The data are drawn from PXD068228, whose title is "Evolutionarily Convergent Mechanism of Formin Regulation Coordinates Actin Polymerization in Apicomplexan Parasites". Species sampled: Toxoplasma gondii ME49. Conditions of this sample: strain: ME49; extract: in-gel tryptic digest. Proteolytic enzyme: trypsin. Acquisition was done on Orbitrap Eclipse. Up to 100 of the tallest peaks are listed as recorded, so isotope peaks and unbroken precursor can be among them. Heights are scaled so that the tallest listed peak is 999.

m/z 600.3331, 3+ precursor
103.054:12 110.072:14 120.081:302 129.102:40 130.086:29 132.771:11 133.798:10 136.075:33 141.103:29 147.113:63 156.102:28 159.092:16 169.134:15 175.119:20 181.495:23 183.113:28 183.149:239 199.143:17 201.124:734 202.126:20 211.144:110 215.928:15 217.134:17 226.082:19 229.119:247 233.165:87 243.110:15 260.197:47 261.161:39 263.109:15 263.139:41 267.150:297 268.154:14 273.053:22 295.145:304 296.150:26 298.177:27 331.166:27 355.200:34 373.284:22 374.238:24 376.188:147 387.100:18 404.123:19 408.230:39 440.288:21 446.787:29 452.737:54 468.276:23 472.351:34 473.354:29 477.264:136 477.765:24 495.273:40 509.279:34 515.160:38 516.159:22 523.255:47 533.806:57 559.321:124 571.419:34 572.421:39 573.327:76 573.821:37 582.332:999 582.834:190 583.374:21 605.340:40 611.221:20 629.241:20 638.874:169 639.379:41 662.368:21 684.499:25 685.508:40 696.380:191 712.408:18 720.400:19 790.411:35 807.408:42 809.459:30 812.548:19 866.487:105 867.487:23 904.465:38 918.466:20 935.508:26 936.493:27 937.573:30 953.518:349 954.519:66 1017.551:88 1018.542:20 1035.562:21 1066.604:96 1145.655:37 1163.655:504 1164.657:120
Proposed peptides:
  DIFFIPISGLHGQNLK [almost certain]
Mods: none | Matched intensity: 83% | Source protein: Elongation factor Tu, putative (TGME49_320570, A0A125YXC9) | Observed mass: 1797.977 Da
Fragment matches:
- 110.072: imm H
- 120.081: imm F
- 129.102: y1-H2O+
- 130.086: y1-NH3+
- 147.113: y1+
- 183.149: int IP-CO
- 201.124: a2+
- 202.126: a2+ isotope
- 211.144: int IP
- 229.119: b2+
- 233.165: int IF-CO
- 243.110: int QN
- 260.197: y2+
- 261.161: int IF
- 267.150: int FF-CO
- 268.154: int FF-CO isotope
- 295.145: int FF
- 296.150: int FF isotope
- 298.177: int PIS
- 355.200: int PISG
- 374.238: y3+
- 376.188: b3+
- 408.230: int IFF
- 477.264: y9++
- 477.765: y9++ isotope
- 523.255: b4+
- 533.806: y10++
- 559.321: y5+
- 573.327: y11-H2O++
- 573.821: y11-NH3++
- 582.332: y11++
- 582.834: y11++ isotope
- 605.340: int PISGLH
- 638.874: y12++
- 639.379: y12++ isotope
- 696.380: y6+
- 712.408: y13++
- 809.459: y7+
- 866.487: y8+
- 867.487: y8+ isotope
- 935.508: y9-H2O+
- 936.493: y9-NH3+
- 953.518: y9+
- 954.519: y9+ isotope
- 1066.604: y10+
- 1145.655: y11-H2O+
- 1163.655: y11+
- 1164.657: y11+ isotope